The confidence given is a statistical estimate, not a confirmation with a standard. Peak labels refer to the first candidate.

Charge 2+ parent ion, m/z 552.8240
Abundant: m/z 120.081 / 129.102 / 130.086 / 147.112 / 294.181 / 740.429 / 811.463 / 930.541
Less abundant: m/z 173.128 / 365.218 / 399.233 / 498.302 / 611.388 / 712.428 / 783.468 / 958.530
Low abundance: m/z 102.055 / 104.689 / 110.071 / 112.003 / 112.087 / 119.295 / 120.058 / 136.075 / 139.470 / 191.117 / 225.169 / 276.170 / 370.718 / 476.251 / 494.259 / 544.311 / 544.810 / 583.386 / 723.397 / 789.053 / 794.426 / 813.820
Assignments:
147.112: y1 +K
294.181: y2 +F
365.218: y3 +A
494.259: y4 +E
399.233: b3 +RLE
498.302: b4 +V
611.388: b5 +I
740.429: b6 +E
370.718: b6^2
811.463: b7 +A
958.530: b8 +F
129.102: y1-18
130.086: y1-17
276.170: y2-18
476.251: y4-18
723.397: b6-17
783.468: a7
930.541: a8
544.311: precursor-17^2
102.055: Imm-E
112.087: Imm-R-17
120.081: Imm-F
544.810: precursor-17^2 iso1
Peptide matches:
  RLEVIEAFK (prob. 0.99)
Mass error: -0.4 ppm | Bond coverage: 6 of 8 | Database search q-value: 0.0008 | Precursor neutral mass: 1103.633 Da

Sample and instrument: Digested with trypsin. Acquisition details: instrument Q Exactive, fragmentation HCD.